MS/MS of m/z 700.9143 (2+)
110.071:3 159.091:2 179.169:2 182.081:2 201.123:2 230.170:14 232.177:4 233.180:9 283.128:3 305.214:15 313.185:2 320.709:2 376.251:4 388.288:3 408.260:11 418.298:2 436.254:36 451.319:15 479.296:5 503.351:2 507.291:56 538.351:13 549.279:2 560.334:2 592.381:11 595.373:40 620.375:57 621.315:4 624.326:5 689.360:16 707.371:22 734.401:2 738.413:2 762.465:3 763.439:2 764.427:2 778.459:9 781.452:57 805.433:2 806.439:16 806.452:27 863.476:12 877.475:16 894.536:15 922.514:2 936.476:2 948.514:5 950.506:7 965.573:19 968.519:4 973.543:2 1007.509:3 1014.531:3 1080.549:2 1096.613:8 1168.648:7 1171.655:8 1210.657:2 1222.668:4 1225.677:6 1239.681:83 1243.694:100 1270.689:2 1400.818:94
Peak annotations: Imm-W at 159.091, cleaved tag at 305.214, a1 at 408.260, b1 at 436.254, y1 at 451.319, a2 at 479.296, b2 at 507.291, y2 at 538.351, a3 at 592.381, y3 at 595.373, b3 at 620.375, y4-H2O at 763.439, y4-NH3 at 764.427, a4 at 778.459, y4 at 781.452, b4 at 806.452, b5 at 863.476, y5 at 894.536, a6 at 922.514, b6 at 950.506, y6 at 965.573, p at 1400.818
Sequence: (+304.21)-MAIWGSK(+304.21)
Confidence: 99%
PTMs: a TMTpro tag on the N-terminus and a TMTpro tag on K7; Molecular formula: C52[13C]14H107N11[15N]4O15S; Monoisotopic mass: 1399.8143 Da; Error: -0.2 ppm; Bond coverage: 6 of 6; Observed mass: 1399.814 Da

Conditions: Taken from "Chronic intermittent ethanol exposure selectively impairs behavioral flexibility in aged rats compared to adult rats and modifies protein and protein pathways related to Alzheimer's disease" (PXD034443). Taxon: Rattus norvegicus. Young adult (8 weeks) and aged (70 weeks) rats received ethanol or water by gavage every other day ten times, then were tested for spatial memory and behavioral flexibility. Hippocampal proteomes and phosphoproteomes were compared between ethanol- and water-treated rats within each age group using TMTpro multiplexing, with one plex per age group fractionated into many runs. Sample conditions: material: hippocampus; time: aged (70 weeks old at start); tmt mix: ethanol gavage and water gavage rats; fraction: 23. Digestion enzyme: trypsin. Tandem mass spectra were obtained on Q Exactive HF.